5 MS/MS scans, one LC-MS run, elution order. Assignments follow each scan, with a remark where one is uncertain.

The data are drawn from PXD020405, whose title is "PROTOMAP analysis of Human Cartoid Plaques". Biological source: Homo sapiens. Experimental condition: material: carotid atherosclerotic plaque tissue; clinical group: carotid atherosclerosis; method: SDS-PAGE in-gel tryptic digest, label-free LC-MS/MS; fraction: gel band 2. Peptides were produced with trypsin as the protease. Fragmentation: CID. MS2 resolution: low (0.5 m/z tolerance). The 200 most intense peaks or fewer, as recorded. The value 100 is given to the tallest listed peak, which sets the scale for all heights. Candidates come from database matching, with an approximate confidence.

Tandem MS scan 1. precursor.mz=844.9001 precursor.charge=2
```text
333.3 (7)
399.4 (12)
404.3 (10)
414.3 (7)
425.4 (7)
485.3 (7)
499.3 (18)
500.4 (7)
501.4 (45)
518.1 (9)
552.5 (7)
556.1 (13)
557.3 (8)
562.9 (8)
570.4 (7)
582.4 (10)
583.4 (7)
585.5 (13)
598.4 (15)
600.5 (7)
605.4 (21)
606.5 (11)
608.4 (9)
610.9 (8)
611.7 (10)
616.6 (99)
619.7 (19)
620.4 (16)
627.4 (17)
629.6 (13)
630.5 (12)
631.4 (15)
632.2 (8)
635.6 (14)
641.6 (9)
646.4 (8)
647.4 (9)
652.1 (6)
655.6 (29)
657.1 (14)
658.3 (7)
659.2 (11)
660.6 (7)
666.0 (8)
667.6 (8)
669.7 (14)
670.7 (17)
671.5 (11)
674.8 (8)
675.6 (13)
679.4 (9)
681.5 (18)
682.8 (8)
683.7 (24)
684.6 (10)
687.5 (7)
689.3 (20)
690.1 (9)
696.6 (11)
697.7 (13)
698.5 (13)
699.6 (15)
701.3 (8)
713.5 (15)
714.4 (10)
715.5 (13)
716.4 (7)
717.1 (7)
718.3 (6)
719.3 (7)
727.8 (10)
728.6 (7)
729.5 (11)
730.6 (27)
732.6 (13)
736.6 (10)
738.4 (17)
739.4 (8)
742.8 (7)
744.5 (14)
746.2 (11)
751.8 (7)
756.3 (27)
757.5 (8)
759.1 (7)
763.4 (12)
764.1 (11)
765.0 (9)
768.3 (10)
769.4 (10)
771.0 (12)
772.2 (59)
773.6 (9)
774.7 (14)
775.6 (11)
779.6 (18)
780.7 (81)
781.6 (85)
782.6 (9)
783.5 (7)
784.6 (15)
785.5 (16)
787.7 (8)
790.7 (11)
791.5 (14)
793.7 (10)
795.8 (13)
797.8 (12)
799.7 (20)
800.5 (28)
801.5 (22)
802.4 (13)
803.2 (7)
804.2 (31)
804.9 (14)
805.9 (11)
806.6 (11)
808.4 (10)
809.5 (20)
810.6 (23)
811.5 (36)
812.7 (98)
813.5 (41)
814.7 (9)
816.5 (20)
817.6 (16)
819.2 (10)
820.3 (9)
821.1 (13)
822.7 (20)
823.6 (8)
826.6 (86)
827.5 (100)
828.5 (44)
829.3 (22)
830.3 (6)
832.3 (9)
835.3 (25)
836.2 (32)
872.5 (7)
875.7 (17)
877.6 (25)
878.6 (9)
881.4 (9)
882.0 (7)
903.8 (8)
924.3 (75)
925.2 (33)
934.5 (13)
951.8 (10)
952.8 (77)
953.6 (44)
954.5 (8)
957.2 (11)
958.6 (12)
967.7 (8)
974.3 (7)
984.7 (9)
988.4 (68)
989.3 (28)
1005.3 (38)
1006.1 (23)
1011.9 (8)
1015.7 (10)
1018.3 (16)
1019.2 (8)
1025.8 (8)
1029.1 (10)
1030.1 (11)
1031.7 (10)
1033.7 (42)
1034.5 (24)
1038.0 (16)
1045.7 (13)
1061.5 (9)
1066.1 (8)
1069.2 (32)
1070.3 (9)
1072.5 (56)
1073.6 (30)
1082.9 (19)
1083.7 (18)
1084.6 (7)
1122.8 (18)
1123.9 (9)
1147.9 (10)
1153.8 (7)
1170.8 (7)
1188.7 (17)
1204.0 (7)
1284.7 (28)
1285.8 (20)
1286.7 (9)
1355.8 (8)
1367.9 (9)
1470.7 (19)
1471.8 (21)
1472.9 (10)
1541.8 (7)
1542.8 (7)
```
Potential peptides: not identified

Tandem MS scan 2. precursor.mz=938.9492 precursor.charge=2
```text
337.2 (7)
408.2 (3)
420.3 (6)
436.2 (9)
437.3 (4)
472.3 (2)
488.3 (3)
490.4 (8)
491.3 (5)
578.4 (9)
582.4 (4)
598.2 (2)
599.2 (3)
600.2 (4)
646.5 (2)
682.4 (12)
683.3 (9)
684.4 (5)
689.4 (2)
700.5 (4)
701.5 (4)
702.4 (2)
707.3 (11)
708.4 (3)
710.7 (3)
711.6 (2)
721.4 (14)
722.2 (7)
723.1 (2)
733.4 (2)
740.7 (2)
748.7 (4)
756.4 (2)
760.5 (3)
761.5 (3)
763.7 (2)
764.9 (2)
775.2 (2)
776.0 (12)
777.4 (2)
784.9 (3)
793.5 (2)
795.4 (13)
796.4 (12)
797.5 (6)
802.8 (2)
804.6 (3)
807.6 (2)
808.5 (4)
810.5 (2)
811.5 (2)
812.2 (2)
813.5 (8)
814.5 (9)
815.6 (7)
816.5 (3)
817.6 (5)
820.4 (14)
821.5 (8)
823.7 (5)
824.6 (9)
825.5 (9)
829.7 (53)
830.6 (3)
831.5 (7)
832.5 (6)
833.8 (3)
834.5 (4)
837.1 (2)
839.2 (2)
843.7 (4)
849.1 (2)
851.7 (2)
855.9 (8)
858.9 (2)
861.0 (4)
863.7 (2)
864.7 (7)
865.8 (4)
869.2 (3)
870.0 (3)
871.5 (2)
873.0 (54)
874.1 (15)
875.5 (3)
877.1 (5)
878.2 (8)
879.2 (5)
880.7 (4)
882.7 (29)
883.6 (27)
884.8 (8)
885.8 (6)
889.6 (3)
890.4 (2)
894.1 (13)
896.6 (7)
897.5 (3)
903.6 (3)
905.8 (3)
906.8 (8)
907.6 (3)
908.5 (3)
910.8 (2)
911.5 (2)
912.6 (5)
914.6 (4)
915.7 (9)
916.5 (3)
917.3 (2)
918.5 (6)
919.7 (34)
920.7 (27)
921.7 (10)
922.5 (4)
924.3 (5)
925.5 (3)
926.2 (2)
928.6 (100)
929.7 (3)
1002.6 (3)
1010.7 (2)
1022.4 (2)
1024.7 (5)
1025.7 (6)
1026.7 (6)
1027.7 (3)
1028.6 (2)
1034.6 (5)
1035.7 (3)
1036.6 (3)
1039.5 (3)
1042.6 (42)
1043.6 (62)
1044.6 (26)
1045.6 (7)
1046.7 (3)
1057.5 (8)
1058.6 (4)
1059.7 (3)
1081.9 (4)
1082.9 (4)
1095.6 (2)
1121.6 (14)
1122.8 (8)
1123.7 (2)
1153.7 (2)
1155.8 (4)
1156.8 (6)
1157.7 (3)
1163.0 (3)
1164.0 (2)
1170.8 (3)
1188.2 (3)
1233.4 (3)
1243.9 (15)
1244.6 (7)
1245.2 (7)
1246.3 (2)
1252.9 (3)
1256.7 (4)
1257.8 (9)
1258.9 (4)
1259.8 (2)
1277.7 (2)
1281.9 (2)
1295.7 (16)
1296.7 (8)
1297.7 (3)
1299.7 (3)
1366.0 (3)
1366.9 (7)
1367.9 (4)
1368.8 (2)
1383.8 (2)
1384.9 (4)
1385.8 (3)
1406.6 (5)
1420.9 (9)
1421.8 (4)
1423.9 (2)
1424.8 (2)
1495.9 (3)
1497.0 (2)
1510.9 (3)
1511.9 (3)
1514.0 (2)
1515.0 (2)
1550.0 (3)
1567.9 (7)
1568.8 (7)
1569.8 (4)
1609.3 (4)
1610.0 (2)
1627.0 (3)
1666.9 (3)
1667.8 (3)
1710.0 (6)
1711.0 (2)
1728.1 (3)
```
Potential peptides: unassigned

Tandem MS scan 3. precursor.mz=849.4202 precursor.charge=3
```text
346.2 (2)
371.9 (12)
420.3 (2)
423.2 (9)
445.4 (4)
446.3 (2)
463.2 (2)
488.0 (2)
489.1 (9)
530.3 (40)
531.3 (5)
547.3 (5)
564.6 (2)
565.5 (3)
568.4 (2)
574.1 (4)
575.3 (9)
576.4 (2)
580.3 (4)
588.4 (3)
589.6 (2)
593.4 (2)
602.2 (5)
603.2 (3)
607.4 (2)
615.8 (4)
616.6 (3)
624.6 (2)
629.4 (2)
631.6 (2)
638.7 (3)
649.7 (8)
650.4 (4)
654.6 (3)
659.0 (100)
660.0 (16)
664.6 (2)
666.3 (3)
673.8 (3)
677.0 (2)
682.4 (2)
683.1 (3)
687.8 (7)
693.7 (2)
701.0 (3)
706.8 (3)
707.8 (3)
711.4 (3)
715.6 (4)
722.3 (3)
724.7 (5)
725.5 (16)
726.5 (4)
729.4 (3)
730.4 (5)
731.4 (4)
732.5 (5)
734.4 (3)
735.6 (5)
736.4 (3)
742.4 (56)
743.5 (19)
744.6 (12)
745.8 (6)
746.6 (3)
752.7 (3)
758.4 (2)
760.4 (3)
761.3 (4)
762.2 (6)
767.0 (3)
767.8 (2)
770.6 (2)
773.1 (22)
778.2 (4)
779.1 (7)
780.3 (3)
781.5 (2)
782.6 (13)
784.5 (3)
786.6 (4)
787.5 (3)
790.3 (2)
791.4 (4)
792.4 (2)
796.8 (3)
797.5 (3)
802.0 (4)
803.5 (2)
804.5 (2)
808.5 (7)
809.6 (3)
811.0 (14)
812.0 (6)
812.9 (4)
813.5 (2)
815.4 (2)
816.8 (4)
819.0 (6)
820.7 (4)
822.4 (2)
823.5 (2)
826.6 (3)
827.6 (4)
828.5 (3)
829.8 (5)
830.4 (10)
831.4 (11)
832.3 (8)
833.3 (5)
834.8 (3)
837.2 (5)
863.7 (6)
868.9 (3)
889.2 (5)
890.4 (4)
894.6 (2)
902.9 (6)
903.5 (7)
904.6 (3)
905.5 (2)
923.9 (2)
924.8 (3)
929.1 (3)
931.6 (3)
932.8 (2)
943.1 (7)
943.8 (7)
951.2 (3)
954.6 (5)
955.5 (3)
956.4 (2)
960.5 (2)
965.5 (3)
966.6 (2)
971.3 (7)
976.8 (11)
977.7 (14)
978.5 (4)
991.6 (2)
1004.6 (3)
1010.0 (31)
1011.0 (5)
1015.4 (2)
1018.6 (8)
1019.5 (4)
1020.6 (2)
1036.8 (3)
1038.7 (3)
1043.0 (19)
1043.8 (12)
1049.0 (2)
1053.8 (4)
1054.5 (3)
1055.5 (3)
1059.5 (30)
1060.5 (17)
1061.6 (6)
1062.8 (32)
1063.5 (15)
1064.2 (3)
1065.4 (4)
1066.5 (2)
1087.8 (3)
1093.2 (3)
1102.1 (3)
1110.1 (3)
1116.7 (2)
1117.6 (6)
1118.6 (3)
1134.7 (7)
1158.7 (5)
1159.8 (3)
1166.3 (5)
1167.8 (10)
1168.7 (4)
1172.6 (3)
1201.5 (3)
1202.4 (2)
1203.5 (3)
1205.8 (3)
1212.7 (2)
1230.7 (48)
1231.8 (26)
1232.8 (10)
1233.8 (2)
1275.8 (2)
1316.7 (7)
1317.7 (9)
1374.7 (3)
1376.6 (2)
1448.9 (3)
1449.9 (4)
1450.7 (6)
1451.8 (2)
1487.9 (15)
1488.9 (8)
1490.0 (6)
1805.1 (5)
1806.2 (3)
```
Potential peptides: {"IVPLP[Oxidation]GPP[Oxidation]GAEGLP[Oxidation]GSP[Oxidation]GFP[Oxidation]GPQGDR": "35%"}
Ion assignments: [(629.4, "y6"), (742.4, "y7"), (371.9, "y7 2+"), (1059.5, "y10"), (530.3, "y10 2+"), (1316.7, "y13"), (659.0, "y13 2+"), (977.7, "y20 2+"), (1062.8, "y22 2+"), (1167.8, "y24 2+"), (423.2, "b4"), (593.4, "b6"), (803.5, "b8"), (931.6, "b10"), (1117.6, "b12"), (1230.7, "b13"), (1487.9, "b16"), (649.7, "y13-H2O 2+"), (743.5, "y7 M+1"), (1118.6, "b12 M+1"), (1231.8, "b13 M+1"), (1488.9, "b16 M+1")]

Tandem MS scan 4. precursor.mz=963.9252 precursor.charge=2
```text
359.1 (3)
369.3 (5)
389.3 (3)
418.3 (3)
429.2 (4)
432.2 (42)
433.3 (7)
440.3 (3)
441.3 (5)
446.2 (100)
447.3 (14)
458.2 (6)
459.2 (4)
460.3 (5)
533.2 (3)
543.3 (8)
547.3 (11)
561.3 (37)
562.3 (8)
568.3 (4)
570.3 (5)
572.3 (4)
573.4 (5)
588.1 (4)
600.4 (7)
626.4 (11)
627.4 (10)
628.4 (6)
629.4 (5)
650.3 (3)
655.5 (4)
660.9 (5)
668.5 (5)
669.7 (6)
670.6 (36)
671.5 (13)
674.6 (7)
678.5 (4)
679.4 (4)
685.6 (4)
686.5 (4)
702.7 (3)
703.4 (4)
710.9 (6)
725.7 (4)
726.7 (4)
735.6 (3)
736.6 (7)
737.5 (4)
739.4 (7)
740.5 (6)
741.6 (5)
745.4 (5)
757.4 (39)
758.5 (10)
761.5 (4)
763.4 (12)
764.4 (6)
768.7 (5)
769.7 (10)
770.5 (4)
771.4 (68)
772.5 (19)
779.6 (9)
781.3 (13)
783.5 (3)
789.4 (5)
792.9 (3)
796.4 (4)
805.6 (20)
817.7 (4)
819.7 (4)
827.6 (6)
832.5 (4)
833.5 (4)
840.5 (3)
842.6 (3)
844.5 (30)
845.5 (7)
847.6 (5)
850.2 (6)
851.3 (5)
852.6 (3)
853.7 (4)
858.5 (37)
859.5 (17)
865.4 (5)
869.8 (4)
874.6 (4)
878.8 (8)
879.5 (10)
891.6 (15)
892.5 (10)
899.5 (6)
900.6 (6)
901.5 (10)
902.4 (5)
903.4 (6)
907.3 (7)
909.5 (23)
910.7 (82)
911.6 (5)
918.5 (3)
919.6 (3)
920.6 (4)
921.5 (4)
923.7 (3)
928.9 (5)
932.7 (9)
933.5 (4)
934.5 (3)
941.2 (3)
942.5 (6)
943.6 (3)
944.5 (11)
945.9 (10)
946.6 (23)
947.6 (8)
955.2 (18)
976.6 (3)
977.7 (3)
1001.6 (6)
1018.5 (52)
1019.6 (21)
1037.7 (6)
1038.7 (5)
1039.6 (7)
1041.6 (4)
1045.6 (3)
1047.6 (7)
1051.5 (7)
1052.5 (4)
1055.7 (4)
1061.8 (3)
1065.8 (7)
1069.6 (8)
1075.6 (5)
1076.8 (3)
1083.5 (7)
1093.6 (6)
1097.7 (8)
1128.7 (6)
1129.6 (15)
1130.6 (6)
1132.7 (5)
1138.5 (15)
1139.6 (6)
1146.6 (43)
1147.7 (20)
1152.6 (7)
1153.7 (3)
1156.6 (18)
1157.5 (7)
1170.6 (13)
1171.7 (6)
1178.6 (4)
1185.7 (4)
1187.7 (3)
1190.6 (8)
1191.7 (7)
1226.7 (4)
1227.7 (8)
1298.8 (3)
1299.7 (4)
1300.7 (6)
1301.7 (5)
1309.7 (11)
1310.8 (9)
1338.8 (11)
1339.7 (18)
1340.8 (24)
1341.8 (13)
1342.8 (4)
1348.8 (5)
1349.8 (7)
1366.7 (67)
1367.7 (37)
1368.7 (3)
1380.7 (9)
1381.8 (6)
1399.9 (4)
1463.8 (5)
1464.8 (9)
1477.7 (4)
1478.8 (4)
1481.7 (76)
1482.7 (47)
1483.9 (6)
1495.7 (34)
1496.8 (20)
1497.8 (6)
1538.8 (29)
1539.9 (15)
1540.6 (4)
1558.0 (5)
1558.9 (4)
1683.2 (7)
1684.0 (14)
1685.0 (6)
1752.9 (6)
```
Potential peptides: {"LGFAGDGYQC[Carbamidomethyl]SPIDPC[Propionamide]R": "70%"}
Ion assignments: [(561.3, "y4"), (771.4, "y6"), (858.5, "y7"), (1018.5, "y8"), (1146.6, "y9"), (1309.7, "y10"), (1366.7, "y11"), (1538.8, "y13"), (805.6, "y14 2+"), (389.3, "b4"), (781.3, "b8"), (909.5, "b9"), (1156.6, "b11"), (1752.9, "b16"), (840.5, "y7-H2O"), (1129.6, "y9-NH3"), (600.4, "b7-H2O"), (763.4, "b8-H2O"), (1051.5, "b10-H2O"), (1138.5, "b11-H2O"), (418.3, "a5"), (446.2, "y3 or b5"), (1481.7, "y12 or b14"), (955.2, "prec-H2O 2+"), (562.3, "y4 M+1"), (764.4, "b8-H2O M+1"), (772.5, "y6 M+1"), (859.5, "y7 M+1"), (1019.6, "y8 M+1"), (1130.6, "y9-NH3 M+1"), (1147.7, "y9 M+1"), (1157.5, "b11 M+1"), (1310.8, "y10 M+1"), (1367.7, "y11 M+1"), (1539.9, "y13 M+1")]

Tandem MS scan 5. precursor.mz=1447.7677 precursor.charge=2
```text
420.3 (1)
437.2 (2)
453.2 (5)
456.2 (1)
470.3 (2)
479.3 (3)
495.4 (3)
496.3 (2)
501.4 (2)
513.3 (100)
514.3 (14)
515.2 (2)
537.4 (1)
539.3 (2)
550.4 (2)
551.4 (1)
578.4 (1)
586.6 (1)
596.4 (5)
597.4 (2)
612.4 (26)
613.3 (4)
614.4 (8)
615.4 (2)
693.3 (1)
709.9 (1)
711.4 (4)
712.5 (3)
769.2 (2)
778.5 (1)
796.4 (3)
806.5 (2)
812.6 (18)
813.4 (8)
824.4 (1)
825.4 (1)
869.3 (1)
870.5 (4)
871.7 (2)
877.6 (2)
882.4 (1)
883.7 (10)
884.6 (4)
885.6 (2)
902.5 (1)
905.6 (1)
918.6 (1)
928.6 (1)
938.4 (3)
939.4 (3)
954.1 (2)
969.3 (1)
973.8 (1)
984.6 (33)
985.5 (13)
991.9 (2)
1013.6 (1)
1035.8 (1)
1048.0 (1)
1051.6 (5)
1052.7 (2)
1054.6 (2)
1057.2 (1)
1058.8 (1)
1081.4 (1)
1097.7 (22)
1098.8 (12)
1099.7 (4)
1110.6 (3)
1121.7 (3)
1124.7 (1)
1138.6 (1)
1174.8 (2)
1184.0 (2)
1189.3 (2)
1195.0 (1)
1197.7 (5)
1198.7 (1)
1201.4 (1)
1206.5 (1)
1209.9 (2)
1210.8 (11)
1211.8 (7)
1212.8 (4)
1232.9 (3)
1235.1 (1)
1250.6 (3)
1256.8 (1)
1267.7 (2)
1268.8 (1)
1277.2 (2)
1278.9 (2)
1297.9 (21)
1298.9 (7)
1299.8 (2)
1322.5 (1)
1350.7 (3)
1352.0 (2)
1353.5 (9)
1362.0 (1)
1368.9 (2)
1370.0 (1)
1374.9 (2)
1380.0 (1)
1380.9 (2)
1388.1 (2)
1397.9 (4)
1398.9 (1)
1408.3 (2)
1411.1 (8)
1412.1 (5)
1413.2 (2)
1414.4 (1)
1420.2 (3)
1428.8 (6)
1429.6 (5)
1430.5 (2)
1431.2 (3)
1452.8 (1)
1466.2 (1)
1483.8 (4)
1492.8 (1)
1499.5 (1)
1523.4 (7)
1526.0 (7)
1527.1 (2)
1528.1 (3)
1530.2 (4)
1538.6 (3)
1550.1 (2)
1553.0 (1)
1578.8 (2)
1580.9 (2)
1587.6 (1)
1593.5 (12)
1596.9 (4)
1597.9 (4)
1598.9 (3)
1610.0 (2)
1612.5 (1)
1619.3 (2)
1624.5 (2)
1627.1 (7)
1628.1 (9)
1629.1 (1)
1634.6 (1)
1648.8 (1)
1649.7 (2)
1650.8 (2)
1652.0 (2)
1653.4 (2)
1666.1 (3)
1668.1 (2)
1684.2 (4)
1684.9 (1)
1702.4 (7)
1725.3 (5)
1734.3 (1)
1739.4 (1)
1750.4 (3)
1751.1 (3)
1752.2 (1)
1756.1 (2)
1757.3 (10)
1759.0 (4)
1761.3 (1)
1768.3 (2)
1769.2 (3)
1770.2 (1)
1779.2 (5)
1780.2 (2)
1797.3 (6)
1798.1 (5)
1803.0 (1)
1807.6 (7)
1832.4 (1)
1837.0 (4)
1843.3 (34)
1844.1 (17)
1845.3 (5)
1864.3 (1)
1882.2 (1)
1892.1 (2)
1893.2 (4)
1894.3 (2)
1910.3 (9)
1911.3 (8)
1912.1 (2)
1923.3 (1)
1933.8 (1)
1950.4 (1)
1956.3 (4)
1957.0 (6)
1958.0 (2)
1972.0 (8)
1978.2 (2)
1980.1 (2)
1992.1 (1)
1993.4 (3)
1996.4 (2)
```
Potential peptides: {"VGSAADIPIN[Deamidated]ISETDLSLLTATVVPPSGR": "45%", "VGSAADIPINISETDLSLLTATVVPPSGR via the M+1 peak": "5%"}
Ion assignments (first sequence): [(513.3, "y5"), (612.4, "y6"), (812.6, "y8"), (883.7, "y9"), (984.6, "y10"), (1097.7, "y11"), (1210.8, "y12"), (1297.9, "y13"), (1526.0, "y15"), (1627.1, "y16"), (1843.3, "y18"), (501.4, "b6"), (614.4, "b7"), (495.4, "y5-H2O"), (1610.0, "y16-NH3"), (596.4, "b7-H2O"), (1121.7, "b12-H2O"), (1250.6, "b13-H2O"), (1893.2, "b19-H2O"), (514.3, "y5 M+1"), (597.4, "b7-H2O M+1"), (613.3, "y6 M+1"), (615.4, "b7 M+1"), (813.4, "y8 M+1"), (884.6, "y9 M+1"), (985.5, "y10 M+1"), (1098.8, "y11 M+1"), (1211.8, "y12 M+1"), (1298.9, "y13 M+1"), (1527.1, "y15 M+1"), (1628.1, "y16 M+1"), (1844.1, "y18 M+1"), (1894.3, "b19-H2O M+1")]